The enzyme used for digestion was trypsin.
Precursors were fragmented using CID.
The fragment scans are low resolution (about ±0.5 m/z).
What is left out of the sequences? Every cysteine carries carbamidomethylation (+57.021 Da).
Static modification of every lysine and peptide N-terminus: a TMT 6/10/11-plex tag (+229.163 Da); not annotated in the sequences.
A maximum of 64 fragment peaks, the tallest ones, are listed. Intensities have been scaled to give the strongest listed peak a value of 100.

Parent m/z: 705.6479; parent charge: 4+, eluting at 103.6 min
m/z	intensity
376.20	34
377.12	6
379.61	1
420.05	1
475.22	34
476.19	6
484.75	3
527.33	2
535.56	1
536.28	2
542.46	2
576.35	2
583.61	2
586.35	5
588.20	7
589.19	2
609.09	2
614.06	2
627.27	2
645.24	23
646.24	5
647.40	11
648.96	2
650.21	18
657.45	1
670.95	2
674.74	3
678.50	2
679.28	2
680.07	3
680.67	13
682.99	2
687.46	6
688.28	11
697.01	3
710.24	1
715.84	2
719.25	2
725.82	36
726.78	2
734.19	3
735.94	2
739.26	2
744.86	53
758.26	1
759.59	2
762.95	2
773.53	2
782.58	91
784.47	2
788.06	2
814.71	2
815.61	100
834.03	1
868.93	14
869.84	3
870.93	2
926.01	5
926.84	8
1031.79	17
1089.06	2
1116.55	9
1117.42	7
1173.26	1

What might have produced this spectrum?
FSIVGGDRDNEFAVDPILGLVK (prob. 0.99)

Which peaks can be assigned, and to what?
376.20: y_1
475.22: y_2
476.19: y_2 isotope
484.75: y_7++
542.46: y_8++
645.24: y_4
646.24: y_4 isotope
868.93: b_14++
1031.79: b_17++
1116.55: b_19++

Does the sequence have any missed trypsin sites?
The peptide has 1, after R8.

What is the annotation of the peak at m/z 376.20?
That's y_1 at m/z 376.20, in other words the last residue (K), charge 1+.

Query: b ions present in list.
b14, b17 and b19.

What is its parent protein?
Protocadherin Fat 3 (Fat3, Q8BNA6), residues 3377 to 3398.